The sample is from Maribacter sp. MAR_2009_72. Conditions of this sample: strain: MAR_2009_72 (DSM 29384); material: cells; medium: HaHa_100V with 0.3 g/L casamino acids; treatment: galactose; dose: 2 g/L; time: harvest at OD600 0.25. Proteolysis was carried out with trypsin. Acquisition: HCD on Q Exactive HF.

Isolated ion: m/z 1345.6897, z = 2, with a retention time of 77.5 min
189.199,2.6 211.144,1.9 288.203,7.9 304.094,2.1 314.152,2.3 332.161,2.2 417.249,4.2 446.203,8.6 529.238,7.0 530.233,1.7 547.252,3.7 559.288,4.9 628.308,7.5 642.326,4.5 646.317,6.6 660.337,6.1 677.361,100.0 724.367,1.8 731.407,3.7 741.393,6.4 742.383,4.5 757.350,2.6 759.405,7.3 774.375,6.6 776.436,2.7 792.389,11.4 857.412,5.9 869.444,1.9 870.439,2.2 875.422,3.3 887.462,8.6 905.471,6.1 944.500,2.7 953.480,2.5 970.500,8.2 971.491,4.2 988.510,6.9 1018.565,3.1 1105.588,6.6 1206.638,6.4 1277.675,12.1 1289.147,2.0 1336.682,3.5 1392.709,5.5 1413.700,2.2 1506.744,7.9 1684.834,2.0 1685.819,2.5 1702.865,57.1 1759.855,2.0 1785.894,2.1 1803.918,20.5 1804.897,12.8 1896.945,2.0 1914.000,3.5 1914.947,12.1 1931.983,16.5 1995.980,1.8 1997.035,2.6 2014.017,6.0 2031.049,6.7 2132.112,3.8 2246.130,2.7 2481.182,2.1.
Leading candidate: IPSFNTVQTPVNDATSLLDPYEIR
How sure: 0.99
PTMs: none
Monoisotopic mass: 2689.3599 Da
Precursor error: +1.8 ppm
Intensity explained: 84%
Cleavages seen: 19 of 23
Neutral mass: 2689.365 Da
Residues whose order the peaks leave open: S3-F4, P10-V11, P20-Y21, I23-R24
Peak labels: 211.144 (b2), 288.203 (y2), 314.152 (internal-PSF-H2O), 332.161 (internal-PSF), 417.249 (y3), 446.203 (internal-PSFN), 547.252 (internal-PSFNT), 559.288 (b5), 642.326 (b6-H2O), 646.317 (internal-PSFNTV), 660.337 (b6), 677.361 (y5), 731.407 (a7), 741.393 (b7-H2O), 742.383 (b7-NH3), 759.405 (b7), 774.375 (y6-H2O), 792.389 (y6), 869.444 (b8-H2O), 870.439 (b8-NH3), 887.462 (b8), 905.471 (y7), 970.500 (b9-H2O), 971.491 (b9-NH3), 988.510 (b9), 1018.565 (y8), 1105.588 (y9), 1206.638 (y10), 1277.675 (y11), 1289.147 (y23²⁺), 1336.682 (precursor-H2O²⁺), 1392.709 (y12), 1413.700 (b13), 1506.744 (y13), 1702.865 (y15), 1785.894 (b17), 1803.918 (y16), 1914.947 (y17-NH3), 1931.983 (y17), 2014.017 (b19), 2031.049 (y18), 2246.130 (y20)